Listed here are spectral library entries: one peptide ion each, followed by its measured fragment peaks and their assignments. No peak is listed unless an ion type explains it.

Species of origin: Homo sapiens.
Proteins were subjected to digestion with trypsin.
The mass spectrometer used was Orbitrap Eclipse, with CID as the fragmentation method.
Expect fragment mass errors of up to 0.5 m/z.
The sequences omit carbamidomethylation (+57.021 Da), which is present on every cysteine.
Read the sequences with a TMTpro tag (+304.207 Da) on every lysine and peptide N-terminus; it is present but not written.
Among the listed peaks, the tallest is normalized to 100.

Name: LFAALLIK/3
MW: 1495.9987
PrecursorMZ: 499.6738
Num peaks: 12
410.9 44 b5++
423.1 13 y5-NH3++
451.3 83 y1+
452.3 12 y1+ iso1
524.0 100 b7++
564.4 66 y2+
677.5 6 y3+
707.4 7 b4+
820.6 21 b5+
821.6 4 b5+ iso1
933.7 5 b6+
934.7 3 b6+ iso1
Chance of being right: 0.98

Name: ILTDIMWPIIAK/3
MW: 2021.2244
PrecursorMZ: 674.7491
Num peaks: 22
423.3 49 y5++
451.3 65 y1+
452.3 10 y1+ iso1
496.3 7 b6++
516.2 13 y6++
522.4 51 y2+
523.4 8 y2+ iso1
589.5 41 b7++
635.6 23 y3+
636.5 9 y3+ iso1
638.0 25 b8++
694.5 22 b9++
746.6 8 y10++
748.5 9 y4+
751.1 94 b10++
786.7 100 b11++
845.6 35 y5+
846.6 9 y5+ iso1
991.6 27 b6+
992.7 7 b6+ iso1
1177.7 44 b7+
1178.7 15 b7+ iso1
Chance of being right: 0.99

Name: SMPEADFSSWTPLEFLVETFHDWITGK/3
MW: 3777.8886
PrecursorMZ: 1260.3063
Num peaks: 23
523.2 48 b2+
609.4 46 y3+
722.6 39 y4+
908.6 46 y5+
935.5 75 b6+
1023.6 47 y6+
1119.0 63 y16++
1160.5 94 y7+
1161.6 52 y7+ iso1
1227.8 58 b19-H2O++
1236.7 55 b19++
1308.0 90 y8+
1369.6 100 b21-H2O++
1379.0 40 b21++
1423.1 40 y21++
1516.1 48 y23++
1537.9 31 y10+
1543.7 96 b11+
1544.8 55 b11+ iso1
1586.2 52 b24++
1629.2 40 y25++
1636.9 32 y11+
1637.9 32 y11+ iso1
Chance of being right: 0.99

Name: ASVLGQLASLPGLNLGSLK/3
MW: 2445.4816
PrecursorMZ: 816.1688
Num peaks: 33
430.8 11 b6++
451.3 94 y1+
452.3 14 y1+ iso1
487.5 38 b7++
523.0 45 b8++
557.4 57 b9-H2O++
562.4 8 b3+
564.4 16 y2+
566.7 9 b9++
602.0 68 y9++
614.0 100 b10-H2O++
651.5 14 y3+
675.4 8 b4+
708.4 34 y4+
709.4 9 y4+ iso1
756.7 23 b13++
860.6 15 b6+
861.5 7 b6+ iso1
870.2 91 b15++
898.8 33 b16++
935.6 18 y6+
989.8 87 b18-H2O++
998.9 15 b18++
1044.8 8 b8+
1131.6 9 b9+
1184.8 7 y9-H2O+
1185.8 7 y9-NH3+
1202.8 89 y9+
1203.8 51 y9+ iso1
1226.8 22 b10-H2O+
1227.8 7 b10-H2O+ iso1
1244.8 55 b10+
1245.8 31 b10+ iso1
Chance of being right: 0.99

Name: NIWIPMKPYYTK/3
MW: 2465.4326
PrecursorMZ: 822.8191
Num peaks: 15
451.3 12 y1+
532.3 17 b2+
701.4 11 b3-NH3+
704.7 19 y6++
715.5 14 y3+
718.4 31 b3+
746.6 100 b7++
831.5 23 b4+
832.6 10 b4+ iso1
876.5 8 b9++
958.0 17 b10++
975.6 58 y5+
976.6 24 y5+ iso1
999.6 8 b11-H2O++
1008.7 14 b11++
Chance of being right: 0.99